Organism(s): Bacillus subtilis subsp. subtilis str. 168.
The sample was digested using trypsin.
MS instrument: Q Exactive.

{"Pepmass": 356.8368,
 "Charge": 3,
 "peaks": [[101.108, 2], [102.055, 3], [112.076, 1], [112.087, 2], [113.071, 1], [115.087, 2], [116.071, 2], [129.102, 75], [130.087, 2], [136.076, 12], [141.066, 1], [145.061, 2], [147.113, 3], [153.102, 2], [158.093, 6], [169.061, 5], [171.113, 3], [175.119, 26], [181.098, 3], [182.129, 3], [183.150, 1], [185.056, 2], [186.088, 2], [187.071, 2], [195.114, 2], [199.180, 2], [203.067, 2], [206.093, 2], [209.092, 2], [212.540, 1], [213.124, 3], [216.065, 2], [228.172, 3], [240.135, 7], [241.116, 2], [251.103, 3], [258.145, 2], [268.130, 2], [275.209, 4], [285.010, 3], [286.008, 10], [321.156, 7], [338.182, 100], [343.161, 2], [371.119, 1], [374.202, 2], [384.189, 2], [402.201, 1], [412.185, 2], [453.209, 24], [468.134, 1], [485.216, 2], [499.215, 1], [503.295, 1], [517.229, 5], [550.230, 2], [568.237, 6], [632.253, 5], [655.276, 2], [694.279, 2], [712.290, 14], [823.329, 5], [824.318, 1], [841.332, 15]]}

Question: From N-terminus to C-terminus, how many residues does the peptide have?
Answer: A total of 9 residues.

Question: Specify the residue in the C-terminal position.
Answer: Arginine (R)

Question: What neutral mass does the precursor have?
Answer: That works out to 1067.489 Da: (m/z − 1.00728) × 3.

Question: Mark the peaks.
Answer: 101.108 immonium K; 102.055 immonium E; 112.087 immonium R-NH3; 136.076 immonium Y; 145.061 int(GS); 158.093 y1-NH3; 169.061 int(EG-H2O); 175.119 y1; 185.056 int(SD-H2O); 187.071 int(EG); 203.067 int(SD); 228.172 b2; 240.135 int(KE-H2O); 258.145 int(KE); 321.156 y2-NH3; 338.182 y2; 402.201 int(KEGS); 453.209 y3; 485.216 y8++; 550.230 y4-H2O; 568.237 y4; 694.279 y6-H2O; 712.290 y6; 823.329 y7-H2O; 841.332 y7

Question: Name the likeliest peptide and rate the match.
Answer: {"VKEGSDDYR": 0.99}

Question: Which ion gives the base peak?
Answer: The signal at m/z 338.182 corresponds to y2, namely the last 2 residues (YR), charge 1+.